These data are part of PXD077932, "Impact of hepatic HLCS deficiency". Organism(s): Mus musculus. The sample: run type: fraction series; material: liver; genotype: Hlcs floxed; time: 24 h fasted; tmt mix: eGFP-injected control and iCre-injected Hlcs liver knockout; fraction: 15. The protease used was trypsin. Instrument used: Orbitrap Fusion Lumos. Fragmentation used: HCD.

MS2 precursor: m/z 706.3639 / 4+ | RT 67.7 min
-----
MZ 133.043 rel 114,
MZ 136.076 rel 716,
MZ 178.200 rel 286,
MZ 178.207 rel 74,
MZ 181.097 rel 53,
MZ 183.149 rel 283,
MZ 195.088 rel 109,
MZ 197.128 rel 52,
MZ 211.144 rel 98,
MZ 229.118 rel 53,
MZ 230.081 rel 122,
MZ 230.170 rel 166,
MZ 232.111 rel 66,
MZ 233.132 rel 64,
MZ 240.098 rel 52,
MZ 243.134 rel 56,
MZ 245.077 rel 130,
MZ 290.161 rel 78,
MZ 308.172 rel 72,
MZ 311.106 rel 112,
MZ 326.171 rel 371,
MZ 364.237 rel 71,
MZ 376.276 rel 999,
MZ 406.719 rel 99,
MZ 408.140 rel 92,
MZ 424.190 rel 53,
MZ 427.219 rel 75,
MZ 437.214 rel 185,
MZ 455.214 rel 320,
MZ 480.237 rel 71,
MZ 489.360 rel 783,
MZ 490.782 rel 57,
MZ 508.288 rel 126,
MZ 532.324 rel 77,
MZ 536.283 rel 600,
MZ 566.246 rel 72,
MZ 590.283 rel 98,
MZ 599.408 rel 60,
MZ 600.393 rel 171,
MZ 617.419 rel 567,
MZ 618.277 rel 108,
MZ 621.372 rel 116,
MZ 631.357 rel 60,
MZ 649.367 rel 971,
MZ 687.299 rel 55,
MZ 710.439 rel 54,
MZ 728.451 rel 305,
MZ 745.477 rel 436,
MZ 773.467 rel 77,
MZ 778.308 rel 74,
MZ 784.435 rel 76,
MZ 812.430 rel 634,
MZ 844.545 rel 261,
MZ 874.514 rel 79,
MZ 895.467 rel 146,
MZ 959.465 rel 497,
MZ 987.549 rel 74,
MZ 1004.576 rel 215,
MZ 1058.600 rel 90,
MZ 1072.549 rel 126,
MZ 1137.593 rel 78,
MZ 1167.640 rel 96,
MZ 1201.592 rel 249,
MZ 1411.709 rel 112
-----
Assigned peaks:
376.276 → y(1) +K(tmt)
489.360 → y(2) +L
617.419 → y(3) +Q
745.477 → y(4) +Q
844.545 → y(5) +V
1004.576 → y(6) +C(cam)
1167.640 → y(7) +Y
195.088 → b(2) +HG
308.172 → b(3) +L
437.214 → b(4) +E
536.283 → b(5) +V
649.367 → b(6) +I
812.430 → b(7) +Y
406.719 → b(7)++
959.465 → b(8) +M(ox)
480.237 → b(8)++
1072.549 → b(9) +I
1201.592 → b(10) +E
599.408 → y(3)-H2O
600.393 → y(3)-NH3
728.451 → y(4)-NH3
987.549 → y(6)-NH3
290.161 → b(3)-H2O
631.357 → b(6)-H2O
895.467 → b(8)-CH4SO
1137.593 → b(10)-CH4SO
508.288 → a(5)
621.372 → a(6)
784.435 → a(7)
183.149 → int PI-CO
211.144 → int PI
229.118 → int EV
243.134 → int LE
245.077 → int DE
311.106 → int YM(ox)
326.171 → int PID
408.140 → int DEY
424.190 → int IYM(ox)
455.214 → int EPID
618.277 → int PIDEY
778.308 → int PIDEYC(cam)
133.043 → imm C(cam)
136.076 → imm Y
230.170 → cleaved tag
Ranking: {"HGLEVIYM(ox)IEPIDEYC(cam)VQQLK(tmt)": "very strong, 99%"}
Elemental formula: C124[13C]4H201N28[15N]O38S2
Precursor mass error: +1.1 ppm
Explained intensity: 87%
Cleavages seen: 16 of 20
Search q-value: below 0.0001
Source protein: Heat shock protein HSP 90-alpha (Hsp90aa1, P07901)
Location: 515-535
Species: Mus musculus
Neutral mass: 2821.426 Da